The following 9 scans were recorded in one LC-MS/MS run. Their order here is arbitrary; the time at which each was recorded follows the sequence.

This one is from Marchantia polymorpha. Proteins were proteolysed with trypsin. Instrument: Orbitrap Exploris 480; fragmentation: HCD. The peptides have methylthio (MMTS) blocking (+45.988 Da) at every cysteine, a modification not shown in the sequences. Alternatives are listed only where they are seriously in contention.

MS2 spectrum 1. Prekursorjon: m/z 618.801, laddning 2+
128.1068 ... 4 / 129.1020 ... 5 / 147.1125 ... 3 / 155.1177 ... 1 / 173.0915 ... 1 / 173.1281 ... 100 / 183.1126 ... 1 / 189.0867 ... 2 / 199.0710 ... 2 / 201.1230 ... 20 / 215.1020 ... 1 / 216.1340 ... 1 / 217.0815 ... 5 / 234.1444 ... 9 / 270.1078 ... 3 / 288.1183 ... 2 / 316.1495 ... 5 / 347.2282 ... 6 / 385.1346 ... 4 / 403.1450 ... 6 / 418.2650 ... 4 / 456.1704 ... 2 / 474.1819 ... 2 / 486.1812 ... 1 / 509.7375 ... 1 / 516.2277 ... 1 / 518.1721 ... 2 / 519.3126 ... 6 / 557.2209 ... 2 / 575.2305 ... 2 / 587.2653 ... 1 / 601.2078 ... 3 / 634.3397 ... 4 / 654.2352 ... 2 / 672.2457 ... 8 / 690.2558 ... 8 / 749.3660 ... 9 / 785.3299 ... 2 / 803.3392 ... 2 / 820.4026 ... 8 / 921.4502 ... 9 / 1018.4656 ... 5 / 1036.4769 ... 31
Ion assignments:
173.1281 a2
1036.4769 y10
201.1230 b2
234.1444 y2
921.4502 y9
749.3660 y7
820.4026 y8
347.2282 y3
403.1450 internal DTAD
519.3126 y5
316.1495 b3
1018.4656 y10-18
129.1020 y1-18
217.0815 internal DT
634.3397 y6
418.2650 y4
270.1078 internal DTA-18
147.1125 y1
189.0867 internal DT-28
199.0710 internal DT-18
288.1183 internal DTA
215.1020 internal VD
509.7375 y10-18(2+)
173.0915 internal TA
216.1340 y2-18
183.1126 b2-18
Best hit: TVDTADDTAISK
Confidence: confident
Eluted at 34.9 min

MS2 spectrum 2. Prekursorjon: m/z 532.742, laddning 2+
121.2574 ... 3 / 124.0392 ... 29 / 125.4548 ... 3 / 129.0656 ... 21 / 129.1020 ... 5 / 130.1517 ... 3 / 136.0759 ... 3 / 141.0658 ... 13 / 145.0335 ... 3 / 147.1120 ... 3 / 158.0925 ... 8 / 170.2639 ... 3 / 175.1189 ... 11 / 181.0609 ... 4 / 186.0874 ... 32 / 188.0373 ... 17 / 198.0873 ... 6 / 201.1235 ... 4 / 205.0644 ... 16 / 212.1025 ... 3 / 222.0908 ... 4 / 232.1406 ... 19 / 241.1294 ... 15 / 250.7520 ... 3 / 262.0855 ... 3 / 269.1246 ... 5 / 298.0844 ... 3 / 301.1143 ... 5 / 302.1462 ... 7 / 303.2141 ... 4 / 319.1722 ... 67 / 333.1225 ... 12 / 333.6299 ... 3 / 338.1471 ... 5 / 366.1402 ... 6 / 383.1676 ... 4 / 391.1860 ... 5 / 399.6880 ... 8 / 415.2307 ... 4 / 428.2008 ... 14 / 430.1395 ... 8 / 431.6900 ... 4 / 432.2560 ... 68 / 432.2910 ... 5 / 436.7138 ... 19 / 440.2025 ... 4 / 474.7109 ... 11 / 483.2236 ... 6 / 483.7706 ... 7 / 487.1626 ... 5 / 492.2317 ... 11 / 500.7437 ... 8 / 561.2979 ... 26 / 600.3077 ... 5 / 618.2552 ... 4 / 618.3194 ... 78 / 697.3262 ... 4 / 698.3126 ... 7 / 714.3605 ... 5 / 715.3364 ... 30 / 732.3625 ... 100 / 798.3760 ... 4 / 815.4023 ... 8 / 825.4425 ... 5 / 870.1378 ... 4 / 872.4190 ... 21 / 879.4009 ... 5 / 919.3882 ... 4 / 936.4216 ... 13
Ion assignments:
732.3625 y7
618.3194 y6
432.2560 y4
319.1722 y3
186.0874 b3
715.3364 y7-17
561.2979 y5
872.4190 y9-64
129.0656 b2
232.1406 y2
205.0644 internal GM(ox)
936.4216 y9
333.1225 b4
175.1189 y1
815.4023 y8-64
500.7437 precursor-64(2+)
158.0925 a3
430.1395 b5-17
302.1462 y3-17
301.1143 internal NGE
269.1246 b4-64
879.4009 y8
487.1626 b6-17
600.3077 y6-18
431.6900 y8-17(2+)
440.2025 y8(2+)
201.1235 internal IS
919.3882 y9-17
383.1676 b5-64
415.2307 y4-17
262.0855 internal M(ox)N
Best hit: GAGM(ox)NGEISGR
Confidence: confident
Eluted at 19.8 min

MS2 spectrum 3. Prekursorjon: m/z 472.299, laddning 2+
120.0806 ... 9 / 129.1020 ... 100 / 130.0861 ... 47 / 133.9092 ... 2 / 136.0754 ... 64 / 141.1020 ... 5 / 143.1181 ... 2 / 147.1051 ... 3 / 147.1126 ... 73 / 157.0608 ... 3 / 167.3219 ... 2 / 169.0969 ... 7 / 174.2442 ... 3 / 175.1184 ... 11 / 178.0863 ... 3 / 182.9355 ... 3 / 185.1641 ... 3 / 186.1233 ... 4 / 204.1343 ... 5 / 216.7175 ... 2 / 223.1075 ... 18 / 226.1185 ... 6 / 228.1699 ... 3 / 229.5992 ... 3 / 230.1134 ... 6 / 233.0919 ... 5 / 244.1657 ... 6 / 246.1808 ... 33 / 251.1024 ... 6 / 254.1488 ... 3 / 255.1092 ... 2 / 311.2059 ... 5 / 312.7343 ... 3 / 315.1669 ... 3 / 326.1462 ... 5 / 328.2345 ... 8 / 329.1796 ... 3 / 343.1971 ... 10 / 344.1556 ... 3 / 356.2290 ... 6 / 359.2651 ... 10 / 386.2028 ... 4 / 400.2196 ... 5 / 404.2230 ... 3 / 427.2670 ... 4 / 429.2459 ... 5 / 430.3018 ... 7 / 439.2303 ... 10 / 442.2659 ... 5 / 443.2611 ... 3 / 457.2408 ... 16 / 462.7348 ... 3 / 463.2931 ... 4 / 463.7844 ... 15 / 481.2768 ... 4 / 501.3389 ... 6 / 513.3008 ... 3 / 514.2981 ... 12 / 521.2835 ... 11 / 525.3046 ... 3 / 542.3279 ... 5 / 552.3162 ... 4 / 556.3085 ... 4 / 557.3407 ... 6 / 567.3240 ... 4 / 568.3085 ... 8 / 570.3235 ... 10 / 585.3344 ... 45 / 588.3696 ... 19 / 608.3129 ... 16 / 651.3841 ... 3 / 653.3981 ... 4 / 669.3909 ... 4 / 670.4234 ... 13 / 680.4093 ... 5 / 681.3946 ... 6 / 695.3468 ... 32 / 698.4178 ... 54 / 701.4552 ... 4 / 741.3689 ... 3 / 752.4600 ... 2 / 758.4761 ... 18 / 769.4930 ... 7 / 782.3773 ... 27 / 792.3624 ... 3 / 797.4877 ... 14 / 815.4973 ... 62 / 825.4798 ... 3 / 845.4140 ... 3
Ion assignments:
129.1020 y1-18
147.1126 y1
815.4973 y9
698.4178 b8
130.0861 y1-17
585.3344 b7
246.1808 y2
588.3696 y6
758.4761 y8
463.7844 precursor-17(2+)
797.4877 b9
670.4234 a8
514.2981 b6
343.1971 internal ISAA
359.2651 y3
568.3085 b7-17
328.2345 a4
430.3018 y4
169.0969 b2-17
769.4930 a9
681.3946 b8-17
501.3389 y5
226.1185 b3-17
230.1134 internal SAA
356.2290 b4
557.3407 a7
680.4093 b8-18
463.2931 precursor-18(2+)
186.1233 b2
701.4552 y7
567.3240 b7-18
315.1669 internal GGIS
228.1699 y2-18
329.1796 internal GISA
443.2611 b5
Best hit: KGGISAALVK
Confidence: confident
Probably mixed in: YSSSGAAFR (2+, m/z 473.22): y1 175.1184, b2 251.1024, y5 521.2835, y6 608.3129, y7 695.3468, y8 782.3773
Eluted at 34.2 min

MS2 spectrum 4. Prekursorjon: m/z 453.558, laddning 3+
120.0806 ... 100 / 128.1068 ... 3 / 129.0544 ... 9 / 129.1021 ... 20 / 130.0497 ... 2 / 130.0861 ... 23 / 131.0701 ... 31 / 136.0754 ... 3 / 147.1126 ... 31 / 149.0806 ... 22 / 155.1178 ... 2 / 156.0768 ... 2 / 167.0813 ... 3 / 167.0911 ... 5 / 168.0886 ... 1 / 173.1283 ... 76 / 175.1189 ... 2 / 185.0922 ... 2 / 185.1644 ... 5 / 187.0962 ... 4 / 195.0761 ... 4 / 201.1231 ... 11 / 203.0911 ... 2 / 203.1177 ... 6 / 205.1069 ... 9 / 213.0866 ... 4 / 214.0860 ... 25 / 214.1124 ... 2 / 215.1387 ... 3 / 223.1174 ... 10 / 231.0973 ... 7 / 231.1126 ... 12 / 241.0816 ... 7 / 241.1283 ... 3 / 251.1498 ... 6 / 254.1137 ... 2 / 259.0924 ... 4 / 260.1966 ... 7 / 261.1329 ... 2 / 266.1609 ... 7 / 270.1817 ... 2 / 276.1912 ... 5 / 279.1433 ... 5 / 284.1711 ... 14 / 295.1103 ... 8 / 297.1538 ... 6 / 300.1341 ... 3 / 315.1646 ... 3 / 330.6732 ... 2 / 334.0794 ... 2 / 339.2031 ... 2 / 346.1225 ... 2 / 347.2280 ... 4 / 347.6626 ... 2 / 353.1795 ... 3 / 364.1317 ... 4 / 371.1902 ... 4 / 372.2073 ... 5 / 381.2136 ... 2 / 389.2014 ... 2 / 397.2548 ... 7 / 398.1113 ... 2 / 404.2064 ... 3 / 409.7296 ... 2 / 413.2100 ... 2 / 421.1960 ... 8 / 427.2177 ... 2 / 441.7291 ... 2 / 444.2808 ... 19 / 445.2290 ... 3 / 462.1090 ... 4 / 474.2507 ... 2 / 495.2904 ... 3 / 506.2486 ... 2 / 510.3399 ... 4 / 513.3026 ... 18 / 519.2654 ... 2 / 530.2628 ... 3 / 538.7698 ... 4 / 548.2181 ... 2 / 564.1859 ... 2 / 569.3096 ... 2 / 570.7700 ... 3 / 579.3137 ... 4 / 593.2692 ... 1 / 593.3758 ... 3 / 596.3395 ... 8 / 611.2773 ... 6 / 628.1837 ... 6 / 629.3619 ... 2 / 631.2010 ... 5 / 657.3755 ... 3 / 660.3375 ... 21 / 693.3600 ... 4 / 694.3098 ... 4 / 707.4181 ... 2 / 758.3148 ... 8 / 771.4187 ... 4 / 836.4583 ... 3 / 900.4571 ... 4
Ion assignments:
173.1283 a2
147.1126 y1
130.0861 y1-17
129.1021 y1-18
284.1711 y2
201.1231 b2
266.1609 y2-18
397.2548 y3
510.3399 y4
771.4187 y6
900.4571 y7
657.3755 y5
836.4583 y7-64
570.7700 y9-18(2+)
593.3758 y5-64
707.4181 y6-64
441.7291 y7-18(2+)
506.2486 y8-18(2+)
Best hit: SLEEENM(ox)ILHK
Confidence: confident
Eluted at 46.6 min

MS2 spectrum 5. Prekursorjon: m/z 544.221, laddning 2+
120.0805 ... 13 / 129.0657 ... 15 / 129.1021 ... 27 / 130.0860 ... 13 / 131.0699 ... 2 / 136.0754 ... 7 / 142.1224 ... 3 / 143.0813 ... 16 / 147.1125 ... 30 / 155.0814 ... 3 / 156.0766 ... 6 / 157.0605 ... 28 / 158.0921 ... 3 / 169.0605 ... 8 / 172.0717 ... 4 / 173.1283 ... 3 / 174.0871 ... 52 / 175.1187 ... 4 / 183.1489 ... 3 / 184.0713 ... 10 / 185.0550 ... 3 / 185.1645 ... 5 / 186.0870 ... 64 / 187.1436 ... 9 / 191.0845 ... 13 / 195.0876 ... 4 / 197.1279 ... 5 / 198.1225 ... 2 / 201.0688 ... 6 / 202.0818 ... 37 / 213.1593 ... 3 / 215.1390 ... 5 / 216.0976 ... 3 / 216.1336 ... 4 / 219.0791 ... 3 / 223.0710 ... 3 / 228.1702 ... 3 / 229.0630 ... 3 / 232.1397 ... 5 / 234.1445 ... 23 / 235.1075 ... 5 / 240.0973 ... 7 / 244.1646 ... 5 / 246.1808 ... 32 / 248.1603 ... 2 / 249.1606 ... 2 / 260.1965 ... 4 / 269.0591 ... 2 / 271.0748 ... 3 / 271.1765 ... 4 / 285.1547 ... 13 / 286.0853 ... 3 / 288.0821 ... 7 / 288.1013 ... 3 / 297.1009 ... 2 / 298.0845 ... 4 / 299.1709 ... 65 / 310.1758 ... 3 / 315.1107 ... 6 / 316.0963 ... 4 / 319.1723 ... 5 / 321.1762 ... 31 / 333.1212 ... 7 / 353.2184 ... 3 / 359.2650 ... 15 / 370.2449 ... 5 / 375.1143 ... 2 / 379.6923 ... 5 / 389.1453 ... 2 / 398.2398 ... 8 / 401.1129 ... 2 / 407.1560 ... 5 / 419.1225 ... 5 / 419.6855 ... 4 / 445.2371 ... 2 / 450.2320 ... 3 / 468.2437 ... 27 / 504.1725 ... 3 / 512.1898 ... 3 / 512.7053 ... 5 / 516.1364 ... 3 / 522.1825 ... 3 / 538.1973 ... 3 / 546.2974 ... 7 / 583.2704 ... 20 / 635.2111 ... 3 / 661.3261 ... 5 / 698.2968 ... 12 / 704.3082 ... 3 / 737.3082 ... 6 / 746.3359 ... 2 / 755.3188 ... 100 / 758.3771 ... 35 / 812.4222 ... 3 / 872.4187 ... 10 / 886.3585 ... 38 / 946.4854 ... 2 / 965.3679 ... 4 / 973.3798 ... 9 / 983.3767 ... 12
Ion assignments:
755.3188 y7
174.0871 a2
886.3585 y8
202.0818 b2
321.1762 y3
147.1125 y1
129.1021 y1-18
468.2437 y4
234.1445 y2
583.2704 y5
191.0845 internal SM-28
120.0805 immonium F
130.0860 y1-17
698.2968 y6
184.0713 b2-18
288.0821 internal GDD
333.1212 b3
315.1107 b3-18
737.3082 y7-18
201.0688 internal SM-18
419.1225 internal MGDD
235.1075 internal FS
316.0963 b3-17
216.1336 y2-18
185.0550 b2-17
219.0791 internal SM
450.2320 y4-18
Best hit: NSMGDDFSSK
Confidence: confident
Eluted at 39.1 min

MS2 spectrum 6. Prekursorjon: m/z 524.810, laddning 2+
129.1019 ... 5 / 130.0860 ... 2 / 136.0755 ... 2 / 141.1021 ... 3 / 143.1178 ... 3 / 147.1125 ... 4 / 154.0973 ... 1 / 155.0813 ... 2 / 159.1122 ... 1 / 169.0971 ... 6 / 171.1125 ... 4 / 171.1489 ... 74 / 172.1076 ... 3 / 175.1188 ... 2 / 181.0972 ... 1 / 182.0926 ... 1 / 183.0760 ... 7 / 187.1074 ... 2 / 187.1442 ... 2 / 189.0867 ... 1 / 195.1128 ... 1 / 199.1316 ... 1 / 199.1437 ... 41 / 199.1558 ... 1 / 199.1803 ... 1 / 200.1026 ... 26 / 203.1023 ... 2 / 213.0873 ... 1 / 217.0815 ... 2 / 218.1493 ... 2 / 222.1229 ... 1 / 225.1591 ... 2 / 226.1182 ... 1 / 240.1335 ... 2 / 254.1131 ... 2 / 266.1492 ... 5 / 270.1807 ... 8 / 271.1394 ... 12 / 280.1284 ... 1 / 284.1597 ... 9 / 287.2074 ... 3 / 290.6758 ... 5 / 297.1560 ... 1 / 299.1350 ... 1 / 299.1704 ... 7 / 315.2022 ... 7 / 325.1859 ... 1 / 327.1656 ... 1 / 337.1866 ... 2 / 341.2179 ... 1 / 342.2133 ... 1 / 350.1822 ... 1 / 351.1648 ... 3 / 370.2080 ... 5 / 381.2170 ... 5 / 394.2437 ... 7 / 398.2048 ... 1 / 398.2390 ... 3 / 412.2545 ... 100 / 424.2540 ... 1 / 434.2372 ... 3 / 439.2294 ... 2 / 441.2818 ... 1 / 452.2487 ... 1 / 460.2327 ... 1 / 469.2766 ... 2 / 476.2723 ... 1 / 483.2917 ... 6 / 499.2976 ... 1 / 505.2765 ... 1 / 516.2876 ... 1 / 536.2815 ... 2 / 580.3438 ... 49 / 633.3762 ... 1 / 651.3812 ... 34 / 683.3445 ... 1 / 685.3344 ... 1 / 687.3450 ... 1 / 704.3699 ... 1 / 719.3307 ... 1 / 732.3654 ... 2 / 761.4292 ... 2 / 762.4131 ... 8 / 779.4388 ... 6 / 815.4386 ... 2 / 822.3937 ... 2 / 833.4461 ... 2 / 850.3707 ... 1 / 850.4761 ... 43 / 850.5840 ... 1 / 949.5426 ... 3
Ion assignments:
412.2545 y4
171.1489 a2
580.3438 y6
850.4761 y9
199.1437 b2
651.3812 y7
200.1026 internal AQ
271.1394 internal AQA
762.4131 y8-17
270.1807 b3
394.2437 y4-18
315.2022 y3
299.1704 internal VAQ
779.4388 y8
483.2917 y5
169.0971 internal AP
290.6758 y6(2+)
266.1492 internal PAP
370.2080 internal VAQA
129.1019 y1-18
147.1125 y1
171.1125 internal VA
949.5426 y10
172.1076 internal AQ-28
398.2390 b4
141.1021 internal AP-28
143.1178 internal VA-28
434.2372 internal PAPPA
337.1866 internal APAP
469.2766 b5
130.0860 y1-17
218.1493 y2
240.1335 internal APA
833.4461 y9-17
297.1560 internal QAP
452.2487 b5-17
441.2818 a5
195.1128 internal PP
Best hit: VVAQAPAPPAK
Confidence: confident
Eluted at 33.0 min

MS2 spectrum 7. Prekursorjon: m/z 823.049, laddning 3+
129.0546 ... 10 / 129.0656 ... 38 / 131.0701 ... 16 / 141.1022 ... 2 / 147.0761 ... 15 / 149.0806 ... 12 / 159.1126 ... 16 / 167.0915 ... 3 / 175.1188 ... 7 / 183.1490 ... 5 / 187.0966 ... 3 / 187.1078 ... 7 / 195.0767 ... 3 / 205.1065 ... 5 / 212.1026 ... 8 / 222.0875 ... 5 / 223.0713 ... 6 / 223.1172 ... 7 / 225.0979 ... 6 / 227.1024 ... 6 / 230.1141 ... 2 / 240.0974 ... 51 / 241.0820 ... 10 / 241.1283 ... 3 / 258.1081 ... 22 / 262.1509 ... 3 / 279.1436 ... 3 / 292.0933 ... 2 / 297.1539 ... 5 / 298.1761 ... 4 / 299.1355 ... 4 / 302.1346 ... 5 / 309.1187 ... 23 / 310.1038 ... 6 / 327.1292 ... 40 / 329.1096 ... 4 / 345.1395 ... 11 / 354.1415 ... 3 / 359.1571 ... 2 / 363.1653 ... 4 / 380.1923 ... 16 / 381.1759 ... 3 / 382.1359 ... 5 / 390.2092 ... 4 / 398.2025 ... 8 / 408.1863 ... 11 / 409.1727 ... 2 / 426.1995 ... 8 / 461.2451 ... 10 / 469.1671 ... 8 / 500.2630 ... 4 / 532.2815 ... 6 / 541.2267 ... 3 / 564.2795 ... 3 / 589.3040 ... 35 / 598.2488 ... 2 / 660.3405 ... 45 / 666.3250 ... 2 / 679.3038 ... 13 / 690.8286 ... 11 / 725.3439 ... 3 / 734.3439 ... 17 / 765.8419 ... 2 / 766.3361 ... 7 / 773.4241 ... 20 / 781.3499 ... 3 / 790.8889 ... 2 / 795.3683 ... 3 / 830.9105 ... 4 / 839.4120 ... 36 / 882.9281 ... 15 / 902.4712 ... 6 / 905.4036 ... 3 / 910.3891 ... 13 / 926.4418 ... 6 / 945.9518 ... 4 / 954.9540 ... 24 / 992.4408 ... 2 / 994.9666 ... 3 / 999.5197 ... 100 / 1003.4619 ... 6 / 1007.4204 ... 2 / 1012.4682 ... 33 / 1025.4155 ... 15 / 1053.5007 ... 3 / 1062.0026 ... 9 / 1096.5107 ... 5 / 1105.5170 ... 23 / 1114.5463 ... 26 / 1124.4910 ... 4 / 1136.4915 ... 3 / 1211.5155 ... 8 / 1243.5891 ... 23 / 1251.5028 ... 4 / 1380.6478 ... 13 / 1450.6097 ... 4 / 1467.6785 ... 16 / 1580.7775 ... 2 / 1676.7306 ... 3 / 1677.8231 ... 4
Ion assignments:
999.5197 y10
240.0974 b2-18
660.3405 y7
327.1292 b3-18
129.0656 internal AG
839.4120 y16(2+)
589.3040 y6
1012.4682 y20(2+)
1114.5463 y11
954.9540 y19(2+)
1243.5891 y12
1105.5170 y22(2+)
258.1081 b2
773.4241 y8
734.3439 y14(2+)
159.1126 internal SV-28
1467.6785 y14
882.9281 y17(2+)
679.3038 internal PISHED
1380.6478 y13
690.8286 y13(2+)
345.1395 b3
241.0820 b2-17
461.2451 y4
1062.0026 y21(2+)
469.1671 internal SHED
426.1995 b4-18
175.1188 y1
187.1078 internal SV
225.0979 internal SH
227.1024 internal PE
926.4418 y18(2+)
1003.4619 y20-18(2+)
902.4712 y9
532.2815 y5
302.1346 internal SVD
1096.5107 y22-18(2+)
382.1359 internal HED
945.9518 y19-18(2+)
298.1761 internal SPI
1677.8231 y16
390.2092 y3
1450.6097 b14-18
500.2630 y10(2+)
564.2795 internal PISHE
725.3439 y14-18(2+)
262.1509 y2
187.0966 y3-17(2+)
354.1415 internal SHE
541.2267 b5-18
598.2488 b6-18
1580.7775 y15
230.1141 a2
359.1571 internal SVDG
790.8889 y15(2+)
Best hit: EQSVDGSSPISHEDPEIAGAAQSR
Confidence: confident
Eluted at 57.3 min

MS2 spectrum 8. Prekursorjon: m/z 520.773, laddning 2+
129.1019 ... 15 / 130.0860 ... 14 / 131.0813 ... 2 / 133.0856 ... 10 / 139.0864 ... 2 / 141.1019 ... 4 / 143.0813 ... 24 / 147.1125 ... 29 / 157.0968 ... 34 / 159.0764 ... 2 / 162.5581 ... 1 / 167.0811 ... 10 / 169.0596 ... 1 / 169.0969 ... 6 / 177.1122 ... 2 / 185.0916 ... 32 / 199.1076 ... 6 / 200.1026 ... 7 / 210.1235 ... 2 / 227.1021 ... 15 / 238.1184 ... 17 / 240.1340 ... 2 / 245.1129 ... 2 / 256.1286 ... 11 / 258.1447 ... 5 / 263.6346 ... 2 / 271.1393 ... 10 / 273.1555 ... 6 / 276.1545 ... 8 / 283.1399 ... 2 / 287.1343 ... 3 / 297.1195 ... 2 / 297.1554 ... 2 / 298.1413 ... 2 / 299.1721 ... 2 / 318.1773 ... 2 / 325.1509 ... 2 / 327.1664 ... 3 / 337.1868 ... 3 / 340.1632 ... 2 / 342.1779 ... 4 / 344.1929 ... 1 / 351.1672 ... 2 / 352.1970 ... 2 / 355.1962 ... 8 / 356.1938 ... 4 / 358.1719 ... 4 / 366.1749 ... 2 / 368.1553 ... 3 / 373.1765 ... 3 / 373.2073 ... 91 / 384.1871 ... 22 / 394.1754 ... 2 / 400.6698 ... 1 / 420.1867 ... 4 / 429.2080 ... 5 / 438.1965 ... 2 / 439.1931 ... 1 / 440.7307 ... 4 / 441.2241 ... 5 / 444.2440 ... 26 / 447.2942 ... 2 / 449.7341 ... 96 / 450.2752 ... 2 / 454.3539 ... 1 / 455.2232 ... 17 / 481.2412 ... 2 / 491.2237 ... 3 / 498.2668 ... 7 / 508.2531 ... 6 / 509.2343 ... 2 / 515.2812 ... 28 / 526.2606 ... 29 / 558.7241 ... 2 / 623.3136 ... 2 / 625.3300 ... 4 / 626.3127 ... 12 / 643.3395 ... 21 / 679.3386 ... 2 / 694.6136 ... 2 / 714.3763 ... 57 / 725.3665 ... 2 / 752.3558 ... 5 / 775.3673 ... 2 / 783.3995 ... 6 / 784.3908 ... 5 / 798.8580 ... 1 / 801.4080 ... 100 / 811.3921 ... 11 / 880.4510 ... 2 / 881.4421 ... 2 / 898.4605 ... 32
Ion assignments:
801.4080 y8
449.7341 y9(2+)
373.2073 y3
714.3763 y7
157.0968 internal PS-28
185.0916 internal PS
898.4605 y9
147.1125 y1
526.2606 b6
515.2812 y5
444.2440 y4
143.0813 b2
384.1871 internal PSAQ
643.3395 y6
455.2232 internal PSAQA
238.1184 internal APS-18
227.1021 internal PE
129.1019 y1-18
130.0860 y1-17
626.3127 y6-17
256.1286 internal APS
271.1393 internal AQA
167.0811 internal PS-18
276.1545 y2
355.1962 y3-18
498.2668 a6
200.1026 internal AQ
508.2531 b6-18
783.3995 y8-18
169.0969 internal AP
199.1076 internal PE-28
258.1447 y5(2+)
441.2241 y9-17(2+)
141.1019 internal AP-28
342.1779 internal AQAA
440.7307 y9-18(2+)
358.1719 internal SAQA
625.3300 y6-18
327.1664 b4
287.1343 internal SAQ
509.2343 b6-17
298.1413 internal APE
131.0813 internal SA-28
240.1340 b3
881.4421 y9-17
159.0764 internal SA
880.4510 y9-18
299.1721 a4
Best hit: AAPSAQAAPEK
Confidence: confident
Eluted at 18.8 min

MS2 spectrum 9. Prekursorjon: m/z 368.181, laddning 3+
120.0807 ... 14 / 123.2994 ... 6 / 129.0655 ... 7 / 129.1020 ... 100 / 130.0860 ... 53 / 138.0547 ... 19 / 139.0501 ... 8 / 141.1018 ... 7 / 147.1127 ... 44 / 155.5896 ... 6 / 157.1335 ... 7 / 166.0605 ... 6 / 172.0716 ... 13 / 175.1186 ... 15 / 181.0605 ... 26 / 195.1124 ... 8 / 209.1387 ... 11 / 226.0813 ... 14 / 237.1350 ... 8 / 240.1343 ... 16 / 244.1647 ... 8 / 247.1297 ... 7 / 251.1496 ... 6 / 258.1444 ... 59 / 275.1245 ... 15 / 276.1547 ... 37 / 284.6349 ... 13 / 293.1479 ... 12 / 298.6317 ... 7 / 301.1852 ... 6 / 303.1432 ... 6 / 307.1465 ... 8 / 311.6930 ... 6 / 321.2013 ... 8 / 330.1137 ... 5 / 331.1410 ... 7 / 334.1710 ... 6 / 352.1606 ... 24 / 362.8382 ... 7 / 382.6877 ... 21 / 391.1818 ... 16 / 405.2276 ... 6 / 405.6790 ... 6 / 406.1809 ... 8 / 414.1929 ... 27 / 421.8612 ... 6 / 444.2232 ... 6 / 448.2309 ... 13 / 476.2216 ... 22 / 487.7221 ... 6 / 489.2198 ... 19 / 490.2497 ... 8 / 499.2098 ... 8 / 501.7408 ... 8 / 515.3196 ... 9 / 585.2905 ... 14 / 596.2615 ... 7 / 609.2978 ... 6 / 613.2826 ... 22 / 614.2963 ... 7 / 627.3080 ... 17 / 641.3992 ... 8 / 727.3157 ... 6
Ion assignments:
129.1020 y1-18
258.1444 y2-18
130.0860 y1-17
147.1127 y1
276.1547 y2
414.1929 b7(2+)
352.1606 internal HVD
613.2826 b5
476.2216 b4
382.6877 y6(2+)
489.2198 internal HHVD
627.3080 y5
391.1818 y3
275.1245 internal HH
585.2905 a5
226.0813 b2
448.2309 a4
209.1387 internal HV-28
490.2497 y4
237.1350 internal HV
307.1465 b5(2+)
596.2615 b5-17
247.1297 internal HH-28
298.6317 b5-17(2+)
405.6790 b7-17(2+)
609.2978 y5-18
251.1496 internal LH
Best hit: (pyro)-QNLHHVDEK
Confidence: confident
Eluted at 21.2 min